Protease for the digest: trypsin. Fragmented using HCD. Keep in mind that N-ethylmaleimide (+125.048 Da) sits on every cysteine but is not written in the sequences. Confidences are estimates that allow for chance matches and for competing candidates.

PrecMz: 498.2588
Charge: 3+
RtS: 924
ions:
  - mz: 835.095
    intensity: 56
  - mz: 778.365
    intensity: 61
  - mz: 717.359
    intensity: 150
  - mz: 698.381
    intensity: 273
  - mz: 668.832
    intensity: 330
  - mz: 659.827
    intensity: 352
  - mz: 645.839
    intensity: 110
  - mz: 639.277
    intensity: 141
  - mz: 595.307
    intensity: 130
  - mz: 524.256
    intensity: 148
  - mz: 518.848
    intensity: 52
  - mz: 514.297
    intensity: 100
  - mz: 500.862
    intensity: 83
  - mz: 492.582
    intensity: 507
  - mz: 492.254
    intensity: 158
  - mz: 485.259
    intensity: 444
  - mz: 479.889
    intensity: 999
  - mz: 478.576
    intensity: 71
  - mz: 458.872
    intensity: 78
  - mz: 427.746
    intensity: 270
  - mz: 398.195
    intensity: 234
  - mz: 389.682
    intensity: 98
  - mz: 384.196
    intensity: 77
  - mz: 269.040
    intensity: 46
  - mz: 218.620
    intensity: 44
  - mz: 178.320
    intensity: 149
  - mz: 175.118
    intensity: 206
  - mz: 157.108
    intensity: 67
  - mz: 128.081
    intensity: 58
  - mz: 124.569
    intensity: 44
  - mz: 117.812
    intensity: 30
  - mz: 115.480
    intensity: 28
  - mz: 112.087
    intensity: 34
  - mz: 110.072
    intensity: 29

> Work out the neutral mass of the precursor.
1491.755 Da; that is (m/z − 1.00728) times 3.

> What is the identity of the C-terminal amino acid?
It is arginine (R).

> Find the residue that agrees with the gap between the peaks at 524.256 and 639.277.
Observed difference: 115.021. Matching residue: aspartate (D). Residue mass: 115.027.

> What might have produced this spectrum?
- RHTEDRPSPLER (99%)

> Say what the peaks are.
110.072	H immonium
112.087	R-NH3 immonium
157.108	y1-H2O
175.118	y1
389.682	b6-NH3++
398.195	b6++
427.746	y7++
485.259	y8++
492.254	parent-H2O+++
492.582	parent-NH3+++
514.297	y4
524.256	b4
595.307	b10++
639.277	b5
659.827	b11++
668.832	y11++
698.381	y6